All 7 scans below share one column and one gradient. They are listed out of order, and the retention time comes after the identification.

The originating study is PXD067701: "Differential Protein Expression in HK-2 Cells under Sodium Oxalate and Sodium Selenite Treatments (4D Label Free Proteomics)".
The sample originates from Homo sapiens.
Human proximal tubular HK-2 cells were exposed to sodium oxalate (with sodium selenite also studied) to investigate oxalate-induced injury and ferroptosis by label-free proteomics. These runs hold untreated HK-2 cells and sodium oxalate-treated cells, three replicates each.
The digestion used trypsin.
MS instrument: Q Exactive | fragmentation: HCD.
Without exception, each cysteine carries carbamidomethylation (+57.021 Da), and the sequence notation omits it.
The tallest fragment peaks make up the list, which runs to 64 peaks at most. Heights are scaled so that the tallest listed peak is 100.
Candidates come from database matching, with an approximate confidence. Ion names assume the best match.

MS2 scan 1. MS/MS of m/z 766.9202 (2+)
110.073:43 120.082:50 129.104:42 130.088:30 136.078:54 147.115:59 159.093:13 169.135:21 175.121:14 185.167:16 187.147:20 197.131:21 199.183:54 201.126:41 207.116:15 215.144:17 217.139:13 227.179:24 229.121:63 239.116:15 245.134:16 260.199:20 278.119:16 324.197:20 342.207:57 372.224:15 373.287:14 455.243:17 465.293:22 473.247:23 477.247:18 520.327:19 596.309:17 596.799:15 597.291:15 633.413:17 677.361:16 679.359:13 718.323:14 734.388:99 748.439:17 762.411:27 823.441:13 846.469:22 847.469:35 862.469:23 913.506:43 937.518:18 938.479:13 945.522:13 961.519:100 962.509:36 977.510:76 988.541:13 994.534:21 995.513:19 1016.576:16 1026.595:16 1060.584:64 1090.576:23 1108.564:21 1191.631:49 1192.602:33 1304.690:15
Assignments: 175.12: y1 +R; 477.25: y5; 677.36: y7 +SL; 734.39: y8 +G; 847.47: y9 +I; 961.52: y10 +N; 1060.58: y11 +V; 1191.63: y12 +M; 596.31: y12++; 229.12: b2 +EV; 342.21: b3 +L; 473.25: b4 +M; 324.20: b3-H2O; 455.24: b4-H2O; 201.13: a2
Potential peptides:
1. EVLMVNIGSLSTGGR, probability 0.99
Eluted at 83.4 min

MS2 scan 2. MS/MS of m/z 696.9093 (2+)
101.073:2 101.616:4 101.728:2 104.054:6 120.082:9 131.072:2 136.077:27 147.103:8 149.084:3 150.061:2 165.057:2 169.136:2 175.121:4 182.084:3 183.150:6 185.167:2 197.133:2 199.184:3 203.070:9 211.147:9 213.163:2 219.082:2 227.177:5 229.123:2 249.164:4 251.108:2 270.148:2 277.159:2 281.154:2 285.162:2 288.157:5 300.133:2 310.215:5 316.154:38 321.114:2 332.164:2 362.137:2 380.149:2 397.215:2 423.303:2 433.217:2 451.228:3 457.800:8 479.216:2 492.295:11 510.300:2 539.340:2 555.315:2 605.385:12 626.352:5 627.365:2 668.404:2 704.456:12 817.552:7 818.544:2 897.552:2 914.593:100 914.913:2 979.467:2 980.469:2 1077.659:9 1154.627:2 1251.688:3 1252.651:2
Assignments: 175.12: y1 +R; 492.30: y4 +GFL; 605.39: y5 +L; 704.46: y6 +V; 914.59: y8 +PL; 457.80: y8++; 1077.66: y9 +Y; 203.07: b2 +SD; 316.15: b3 +L; 479.22: b4 +Y; 288.16: a3; 183.15: internal-PL-CO; 185.17: internal-LV-CO; 211.15: internal-PL; 213.16: internal-LV; 229.12: internal-DL; 249.16: internal-LY-CO; 277.16: internal-LY; 310.22: internal-PLV; 423.30: internal-PLVL; 120.08: imm. F; 136.08: imm. Y
Potential peptides:
1. SDLYPLVLGFLR, probability 0.99
Eluted at 141.5 min

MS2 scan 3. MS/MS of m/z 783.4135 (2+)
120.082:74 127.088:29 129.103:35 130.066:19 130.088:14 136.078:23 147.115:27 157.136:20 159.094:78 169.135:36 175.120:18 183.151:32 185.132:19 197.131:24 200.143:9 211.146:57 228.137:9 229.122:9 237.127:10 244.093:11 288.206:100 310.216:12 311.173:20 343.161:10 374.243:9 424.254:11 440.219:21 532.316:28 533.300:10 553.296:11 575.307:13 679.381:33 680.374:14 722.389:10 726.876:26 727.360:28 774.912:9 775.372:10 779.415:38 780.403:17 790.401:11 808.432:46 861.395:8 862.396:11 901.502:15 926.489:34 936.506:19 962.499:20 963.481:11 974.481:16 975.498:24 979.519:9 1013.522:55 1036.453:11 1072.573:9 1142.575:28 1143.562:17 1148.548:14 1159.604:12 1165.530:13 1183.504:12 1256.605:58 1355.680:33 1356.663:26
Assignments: 175.12: y1 +R; 288.21: y2 +L; 575.31: y5 +TAD; 722.39: y6 +F; 779.42: y7 +G; 926.49: y8 +F; 1013.52: y9 +S; 1142.58: y10 +E; 1256.61: y11 +N; 1355.68: y12 +V; 726.88: y13++ +P; 211.15: b2 +LP; 310.22: b3 +V; 424.25: b4 +N; 553.30: b5 +E; 974.48: b9-NH3; 183.15: a2; 774.91: parent-NH3++; 311.17: internal-PVN; 440.22: internal-PVNE; 120.08: imm. F
Potential peptides:
1. LPVNESFGFTADLR, probability 0.99
Eluted at 85.1 min

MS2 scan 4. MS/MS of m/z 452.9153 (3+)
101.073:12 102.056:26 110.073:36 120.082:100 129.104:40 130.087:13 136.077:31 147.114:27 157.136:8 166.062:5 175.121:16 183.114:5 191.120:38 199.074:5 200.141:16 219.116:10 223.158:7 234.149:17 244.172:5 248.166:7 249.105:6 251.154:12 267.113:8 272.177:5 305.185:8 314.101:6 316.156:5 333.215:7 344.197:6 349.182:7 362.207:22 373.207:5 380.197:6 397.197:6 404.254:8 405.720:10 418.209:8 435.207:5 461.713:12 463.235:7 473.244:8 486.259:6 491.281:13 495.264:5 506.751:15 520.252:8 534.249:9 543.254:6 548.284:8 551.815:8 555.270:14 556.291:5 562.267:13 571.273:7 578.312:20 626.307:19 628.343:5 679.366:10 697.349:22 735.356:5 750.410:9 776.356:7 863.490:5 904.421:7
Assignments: 147.11: y1 +K; 234.15: y2 +S; 333.22: y3 +V; 404.25: y4 +A; 491.28: y5 +S; 578.31: y6 +S; 679.37: y7 +T; 750.41: y8 +A; 863.49: y9 +I; 129.10: y1-H2O; 130.09: y1-NH3; 556.29: y11-H2O++; 200.14: a2; 380.20: internal-LEH; 102.06: imm. E; 110.07: imm. H
Potential peptides:
1. NLEHIATSSAVSK, probability 0.99
Eluted at 18.4 min

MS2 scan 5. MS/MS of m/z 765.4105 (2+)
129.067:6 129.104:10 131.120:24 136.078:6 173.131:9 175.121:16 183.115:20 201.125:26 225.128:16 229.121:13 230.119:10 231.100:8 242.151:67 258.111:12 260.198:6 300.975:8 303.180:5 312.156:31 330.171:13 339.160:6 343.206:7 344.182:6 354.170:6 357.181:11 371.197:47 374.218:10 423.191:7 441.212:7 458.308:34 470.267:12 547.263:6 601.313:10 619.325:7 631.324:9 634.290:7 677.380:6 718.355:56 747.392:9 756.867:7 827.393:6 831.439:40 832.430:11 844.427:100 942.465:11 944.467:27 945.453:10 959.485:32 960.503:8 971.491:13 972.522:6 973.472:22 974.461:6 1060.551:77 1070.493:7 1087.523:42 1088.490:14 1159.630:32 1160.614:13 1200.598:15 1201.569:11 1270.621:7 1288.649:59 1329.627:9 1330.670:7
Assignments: 175.12: y1 +R; 303.18: y2 +Q; 374.22: y3 +A; 631.32: y5 +QE; 718.36: y6 +S; 831.44: y7 +L; 1060.55: y9 +TQ; 1159.63: y10 +V; 1288.65: y11 +E; 242.15: b2 +LQ; 371.20: b3 +E; 470.27: b4 +V; 942.47: y8-NH3; 225.13: b2-NH3; 354.17: b3-NH3; 343.21: a3; 173.13: internal-VT-CO; 183.12: internal-VT-H2O; 201.13: internal-VT; 229.12: internal-EV; 258.11: internal-QE; 312.16: internal-EVT-H2O; 330.17: internal-EVT; 357.18: internal-QEV
Potential peptides:
1. LQEVTQLSQEAQR, probability 0.99
Eluted at 22.8 min

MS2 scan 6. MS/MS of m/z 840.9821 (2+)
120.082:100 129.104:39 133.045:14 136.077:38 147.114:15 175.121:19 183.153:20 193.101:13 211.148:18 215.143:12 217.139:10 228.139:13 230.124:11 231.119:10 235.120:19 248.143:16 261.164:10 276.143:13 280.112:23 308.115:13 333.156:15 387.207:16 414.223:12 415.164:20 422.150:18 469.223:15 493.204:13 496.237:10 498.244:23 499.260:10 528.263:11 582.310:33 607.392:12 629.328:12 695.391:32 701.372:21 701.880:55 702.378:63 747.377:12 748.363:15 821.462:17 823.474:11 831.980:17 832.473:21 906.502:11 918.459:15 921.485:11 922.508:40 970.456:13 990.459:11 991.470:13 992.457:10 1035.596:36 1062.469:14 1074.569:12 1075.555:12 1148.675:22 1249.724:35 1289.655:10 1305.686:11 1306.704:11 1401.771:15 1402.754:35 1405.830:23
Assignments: 175.12: y1 +R; 821.46: y6; 922.51: y7 +T; 1035.60: y8 +L; 1148.68: y9 +L; 1249.72: y10 +T; 1405.83: y12 +GV; 333.16: b3 +QFG; 414.22: b4-H2O; 629.33: b6-NH3; 248.14: a2; 831.98: parent-H2O++; 832.47: parent-NH3++; 120.08: imm. F; 136.08: imm. Y
Potential peptides:
1. QFGVTLLTYELLQR, probability 0.99
Eluted at 138.1 min

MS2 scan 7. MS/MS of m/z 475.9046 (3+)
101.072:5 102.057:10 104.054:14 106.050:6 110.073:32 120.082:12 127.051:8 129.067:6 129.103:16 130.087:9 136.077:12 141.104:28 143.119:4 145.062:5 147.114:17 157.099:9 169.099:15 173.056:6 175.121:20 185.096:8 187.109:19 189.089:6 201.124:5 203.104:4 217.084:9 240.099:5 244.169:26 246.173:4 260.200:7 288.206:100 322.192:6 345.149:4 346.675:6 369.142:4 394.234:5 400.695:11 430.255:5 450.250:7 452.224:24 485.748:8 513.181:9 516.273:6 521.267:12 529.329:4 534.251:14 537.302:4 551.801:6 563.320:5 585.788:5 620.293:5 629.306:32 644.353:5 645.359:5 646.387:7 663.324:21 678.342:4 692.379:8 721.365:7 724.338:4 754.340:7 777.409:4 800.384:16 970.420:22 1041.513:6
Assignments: 175.12: y1 +R; 288.21: y2 +I; 663.32: y5 +EMD; 800.38: y6 +H; 400.70: y6++; 485.75: y8++ +GL; 521.27: y9++ +A; 585.79: y10++ +E; 629.31: y11++ +S; 452.22: y12+++ +P; 169.10: b2 +AP; 141.10: a2; 101.07: internal-AG-CO; 129.07: internal-AG; 157.10: internal-PS-CO; 185.10: internal-PS; 189.09: internal-SE-CO; 217.08: internal-SE; 513.18: internal-HEMD; 102.06: imm. E; 104.05: imm. M; 110.07: imm. H
Potential peptides:
1. APSEAGLHEMDIR, probability 0.99
Eluted at 21.3 min